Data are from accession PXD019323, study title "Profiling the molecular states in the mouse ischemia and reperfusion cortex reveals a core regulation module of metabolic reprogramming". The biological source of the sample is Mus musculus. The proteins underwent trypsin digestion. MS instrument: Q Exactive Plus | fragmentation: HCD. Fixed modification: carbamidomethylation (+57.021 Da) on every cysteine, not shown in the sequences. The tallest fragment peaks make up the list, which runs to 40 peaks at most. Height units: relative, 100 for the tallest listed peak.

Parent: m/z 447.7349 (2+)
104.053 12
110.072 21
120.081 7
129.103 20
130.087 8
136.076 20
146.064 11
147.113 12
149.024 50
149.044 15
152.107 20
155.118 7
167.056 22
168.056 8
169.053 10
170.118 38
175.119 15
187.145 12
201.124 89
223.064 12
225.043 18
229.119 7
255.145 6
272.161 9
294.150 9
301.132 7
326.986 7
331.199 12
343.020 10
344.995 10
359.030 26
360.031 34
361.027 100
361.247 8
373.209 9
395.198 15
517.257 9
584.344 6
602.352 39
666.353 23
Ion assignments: y1 +K 147.113, y2 +M(ox) 294.150, y3 +T 395.198, y5 +GK(hib) 666.353, b2 +DL 229.119, y1-H2O 129.103, y1-NH3 130.087, y3-CH4SO 331.199, y5-CH4SO 602.352, a2 201.124, int. GK(hib)T 373.209, immonium M 104.053
Best match: DLGK(hib)TM(ox)K
Match confidence: 0.70
Neutral mass: 893.455 Da